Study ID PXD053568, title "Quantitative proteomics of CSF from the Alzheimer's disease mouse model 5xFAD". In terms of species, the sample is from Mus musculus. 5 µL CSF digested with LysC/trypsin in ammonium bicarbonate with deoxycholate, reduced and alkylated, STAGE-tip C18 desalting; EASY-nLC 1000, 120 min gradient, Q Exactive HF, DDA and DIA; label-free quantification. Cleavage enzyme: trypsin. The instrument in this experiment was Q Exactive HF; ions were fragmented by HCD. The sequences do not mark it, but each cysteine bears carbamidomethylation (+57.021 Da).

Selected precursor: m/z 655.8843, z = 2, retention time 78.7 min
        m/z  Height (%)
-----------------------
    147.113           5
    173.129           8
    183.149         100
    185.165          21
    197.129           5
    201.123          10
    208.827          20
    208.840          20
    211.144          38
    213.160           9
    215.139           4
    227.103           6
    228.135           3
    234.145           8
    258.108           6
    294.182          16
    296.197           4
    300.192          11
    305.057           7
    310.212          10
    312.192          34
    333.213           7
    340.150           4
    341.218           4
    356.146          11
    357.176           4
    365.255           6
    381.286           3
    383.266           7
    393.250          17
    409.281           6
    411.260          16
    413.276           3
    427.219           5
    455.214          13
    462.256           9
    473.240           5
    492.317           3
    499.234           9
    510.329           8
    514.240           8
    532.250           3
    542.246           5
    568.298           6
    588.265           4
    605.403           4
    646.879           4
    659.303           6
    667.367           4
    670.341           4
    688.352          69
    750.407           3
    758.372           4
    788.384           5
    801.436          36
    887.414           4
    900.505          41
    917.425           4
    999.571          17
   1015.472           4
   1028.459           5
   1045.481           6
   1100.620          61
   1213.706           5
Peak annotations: 183.149 -> a2, 688.352 -> y6, 1100.620 -> y10, 900.505 -> y8, 211.144 -> b2, 801.436 -> y7, 312.192 -> b3, 185.165 -> internal-VL-CO, 393.250 -> b4-H2O, 999.571 -> y9, 411.260 -> b4, 294.182 -> b3-H2O, 455.214 -> internal-PEEV, 300.192 -> internal-TVV, 356.146 -> internal-PEE, 310.212 -> internal-VLP, 201.123 -> internal-TV, 462.256 -> y4, 213.160 -> internal-VL, 510.329 -> b5, 173.129 -> internal-TV-CO, 234.145 -> y2, 383.266 -> a4, 333.213 -> y3, 409.281 -> internal-VVLP, 227.103 -> internal-PE, 147.113 -> y1, 197.129 -> internal-IT-H2O, 542.246 -> internal-PEEVS, 1213.706 -> y11, 215.139 -> internal-IT, 605.403 -> b6-H2O, 646.879 -> precursor-H2O^2+, 670.341 -> y6-H2O, 413.276 -> internal-ITVV, 492.317 -> b5-H2O
Peptide: PITVVLPEEVSK (99%)
Explained intensity: 79%; Cleavages seen: 10 of 11; Protein: Clusterin (Clu, Q06890); Protein positions: 413-424; Protein's organism: Mus musculus; Precursor neutral mass: 1309.754 Da